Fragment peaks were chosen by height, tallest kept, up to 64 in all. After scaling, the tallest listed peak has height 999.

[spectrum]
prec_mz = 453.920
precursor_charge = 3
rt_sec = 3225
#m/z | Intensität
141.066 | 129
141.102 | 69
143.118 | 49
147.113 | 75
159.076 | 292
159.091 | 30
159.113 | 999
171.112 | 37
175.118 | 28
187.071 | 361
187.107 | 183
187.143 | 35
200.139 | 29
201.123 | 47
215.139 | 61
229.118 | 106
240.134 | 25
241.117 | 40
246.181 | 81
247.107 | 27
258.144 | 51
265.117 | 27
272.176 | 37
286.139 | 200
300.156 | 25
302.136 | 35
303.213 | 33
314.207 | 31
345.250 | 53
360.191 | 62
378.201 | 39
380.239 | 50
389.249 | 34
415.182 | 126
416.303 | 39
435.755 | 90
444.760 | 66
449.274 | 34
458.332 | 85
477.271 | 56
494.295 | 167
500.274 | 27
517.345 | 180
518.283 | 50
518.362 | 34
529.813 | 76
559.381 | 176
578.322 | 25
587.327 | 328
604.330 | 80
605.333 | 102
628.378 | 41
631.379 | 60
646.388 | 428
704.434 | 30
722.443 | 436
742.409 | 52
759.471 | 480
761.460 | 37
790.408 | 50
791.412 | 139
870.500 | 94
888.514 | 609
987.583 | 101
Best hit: SVDAVEIETLRK
Confidence: 99%
Elemental formula: C58H102N16O21
Calculated monoisotopic mass: 1358.7405 Da
Matched intensity: 71%
Bond coverage: 9 of 11
Source protein: General transcription factor II-I (GTF2I, P78347)
Protein positions: 103-114
Species: Homo sapiens
Peak labels: 147.113 y1; 303.213 y2; 517.345 y4; 646.388 y5; 759.471 y6; 380.239 y6 2+; 888.514 y7; 444.760 y7 2+; 987.583 y8; 494.295 y8 2+; 529.813 y9 2+; 587.327 y10 2+; 187.107 b2; 302.136 b3; 200.139 y3-NH3 2+; 628.378 y5-H2O; 870.500 y7-H2O; 435.755 y7-H2O 2+; 578.322 y10-H2O 2+; 159.113 a2; 143.118 int. AV-CO; 159.076 int. DA-CO; 171.112 int. AV; 187.071 int. DA; 187.143 int. TL-CO; 201.123 int. VE-CO; 215.139 int. TL; 229.118 int. VE; 286.139 int. VDA; 300.156 int. AVE; 415.182 int. DAVE

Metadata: The sample was sourced from Homo sapiens. Conditions of this sample: strain: NB4; material: cells; medium: RPMI-1640; method: label-free nanoLC-MS/MS, Q Exactive, Top10 HCD. Spectra were acquired by HCD fragmentation.